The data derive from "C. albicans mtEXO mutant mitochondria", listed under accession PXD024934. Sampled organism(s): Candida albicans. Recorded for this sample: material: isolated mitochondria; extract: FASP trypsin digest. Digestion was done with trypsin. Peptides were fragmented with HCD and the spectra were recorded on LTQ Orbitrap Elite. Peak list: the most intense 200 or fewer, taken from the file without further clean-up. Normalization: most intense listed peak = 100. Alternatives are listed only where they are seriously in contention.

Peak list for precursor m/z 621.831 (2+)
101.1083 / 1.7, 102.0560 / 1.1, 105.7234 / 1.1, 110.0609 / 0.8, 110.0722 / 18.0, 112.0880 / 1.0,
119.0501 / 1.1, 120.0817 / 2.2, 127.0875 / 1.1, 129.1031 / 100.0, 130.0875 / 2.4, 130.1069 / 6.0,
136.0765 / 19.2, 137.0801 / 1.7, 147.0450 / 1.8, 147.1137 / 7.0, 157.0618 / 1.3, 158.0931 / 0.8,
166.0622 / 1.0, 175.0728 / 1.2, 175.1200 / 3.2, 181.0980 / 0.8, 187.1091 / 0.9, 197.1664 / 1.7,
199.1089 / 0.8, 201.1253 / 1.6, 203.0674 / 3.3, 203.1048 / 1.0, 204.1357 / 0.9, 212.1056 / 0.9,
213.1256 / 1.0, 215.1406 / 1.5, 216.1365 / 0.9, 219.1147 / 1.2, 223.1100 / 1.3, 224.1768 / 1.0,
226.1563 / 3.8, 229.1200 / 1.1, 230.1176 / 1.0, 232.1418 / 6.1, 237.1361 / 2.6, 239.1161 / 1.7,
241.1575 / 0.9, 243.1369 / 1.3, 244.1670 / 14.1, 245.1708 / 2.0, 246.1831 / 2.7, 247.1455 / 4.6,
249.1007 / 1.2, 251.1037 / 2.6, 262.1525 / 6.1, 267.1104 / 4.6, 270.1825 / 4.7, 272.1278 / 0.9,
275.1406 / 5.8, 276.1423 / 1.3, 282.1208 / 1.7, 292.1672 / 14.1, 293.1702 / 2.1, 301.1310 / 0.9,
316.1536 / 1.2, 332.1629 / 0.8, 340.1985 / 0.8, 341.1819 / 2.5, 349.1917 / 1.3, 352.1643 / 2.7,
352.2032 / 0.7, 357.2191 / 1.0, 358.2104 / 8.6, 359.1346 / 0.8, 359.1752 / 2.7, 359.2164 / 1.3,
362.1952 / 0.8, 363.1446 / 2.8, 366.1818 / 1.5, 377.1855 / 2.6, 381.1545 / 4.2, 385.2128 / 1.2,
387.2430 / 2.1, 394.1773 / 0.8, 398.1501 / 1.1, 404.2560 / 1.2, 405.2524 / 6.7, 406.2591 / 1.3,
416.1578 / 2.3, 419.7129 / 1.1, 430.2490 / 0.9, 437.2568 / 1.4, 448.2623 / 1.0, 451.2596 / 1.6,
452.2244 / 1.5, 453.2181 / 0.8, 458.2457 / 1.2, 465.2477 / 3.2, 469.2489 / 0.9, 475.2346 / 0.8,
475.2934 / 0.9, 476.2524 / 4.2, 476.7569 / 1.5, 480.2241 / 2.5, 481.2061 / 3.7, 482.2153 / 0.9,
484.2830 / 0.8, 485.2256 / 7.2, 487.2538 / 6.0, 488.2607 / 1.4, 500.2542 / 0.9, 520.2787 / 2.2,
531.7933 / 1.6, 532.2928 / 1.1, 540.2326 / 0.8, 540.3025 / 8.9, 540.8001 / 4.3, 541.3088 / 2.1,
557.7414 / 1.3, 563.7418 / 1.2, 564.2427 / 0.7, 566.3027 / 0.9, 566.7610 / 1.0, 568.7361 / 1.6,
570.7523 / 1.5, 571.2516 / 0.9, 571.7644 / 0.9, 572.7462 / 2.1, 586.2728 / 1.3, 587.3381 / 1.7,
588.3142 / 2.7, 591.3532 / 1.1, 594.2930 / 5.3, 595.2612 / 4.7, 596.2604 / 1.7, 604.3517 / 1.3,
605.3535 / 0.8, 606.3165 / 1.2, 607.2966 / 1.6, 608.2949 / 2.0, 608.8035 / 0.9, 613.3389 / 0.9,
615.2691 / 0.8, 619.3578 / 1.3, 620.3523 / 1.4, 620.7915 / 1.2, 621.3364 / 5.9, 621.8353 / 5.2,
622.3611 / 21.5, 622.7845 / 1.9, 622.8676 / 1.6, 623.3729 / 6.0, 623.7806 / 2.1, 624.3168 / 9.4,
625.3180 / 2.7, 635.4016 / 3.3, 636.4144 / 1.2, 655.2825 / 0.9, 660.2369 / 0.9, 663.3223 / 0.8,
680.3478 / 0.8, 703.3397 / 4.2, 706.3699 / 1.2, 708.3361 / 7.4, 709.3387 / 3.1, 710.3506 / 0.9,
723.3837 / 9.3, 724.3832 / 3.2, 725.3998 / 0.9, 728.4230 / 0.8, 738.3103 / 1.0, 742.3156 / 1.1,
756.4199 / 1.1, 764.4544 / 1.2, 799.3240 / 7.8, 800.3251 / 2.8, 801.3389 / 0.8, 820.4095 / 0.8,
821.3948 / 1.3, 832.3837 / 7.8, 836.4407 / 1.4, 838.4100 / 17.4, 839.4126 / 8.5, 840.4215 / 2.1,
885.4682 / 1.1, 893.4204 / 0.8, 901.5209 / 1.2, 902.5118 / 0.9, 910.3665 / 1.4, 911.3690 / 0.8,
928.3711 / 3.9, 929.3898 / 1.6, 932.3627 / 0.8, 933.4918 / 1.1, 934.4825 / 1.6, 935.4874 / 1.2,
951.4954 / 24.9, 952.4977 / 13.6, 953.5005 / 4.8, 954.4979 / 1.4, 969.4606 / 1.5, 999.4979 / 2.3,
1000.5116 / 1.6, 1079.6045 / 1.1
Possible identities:
#1 YKIDVHENPK	secure
Molecular formula: C56H87N15O17; Calculated monoisotopic mass: 1241.6404 Da; Share of listed intensity explained: 58%; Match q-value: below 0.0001; Source protein: Heat shock protein homolog SSE1 (MSI3, Q96VB9); Protein positions: 253-262; Organism: Candida albicans; Order taken from the database: none
Fragment assignments: 101.1083 is immonium K, 102.0560 is immonium E, 110.0722 is immonium H, 129.1031 is y1-H2O, 130.0875 is y1-NH3, 130.1069 is y1-H2O iso1, 136.0765 is immonium Y, 137.0801 is immonium Y iso1, 147.1137 is y1, 226.1563 is y2-H2O, 244.1670 is y2, 245.1708 is y2 iso1, 275.1406 is b2-NH3, 276.1423 is b2-NH3 iso1, 292.1672 is b2, 293.1702 is b2 iso1, 340.1985 is y3-H2O, 341.1819 is y3-NH3, 352.1643 is int. DVH, 358.2104 is y3, 359.2164 is y3 iso1, 362.1952 is y6 2+, 363.1446 is int. HEN-H2O, 366.1818 is int. VHE, 381.1545 is int. HEN, 387.2430 is b3-H2O, 405.2524 is b3, 406.2591 is b3 iso1, 419.7129 is y7 2+, 465.2477 is int. IDVH, 476.2524 is y8 2+, 476.7569 is y8 2+ iso1, 480.2241 is int. VHEN, 481.2061 is int. DVHE, 487.2538 is y4, 488.2607 is y4 iso1, 500.2542 is b8 2+, 520.2787 is b4, 540.3025 is y9 2+, 540.8001 is y9 2+ iso1, 621.8353 is parent 2+, 624.3168 is y5, 625.3180 is y5 iso1, 723.3837 is y6, 724.3832 is y6 iso1, 838.4100 is y7, 839.4126 is y7 iso1, 840.4215 is y7 iso2, 933.4918 is y8-H2O, 951.4954 is y8, 952.4977 is y8 iso1, 953.5005 is y8 iso2, 954.4979 is y8 iso3, 999.4979 is b8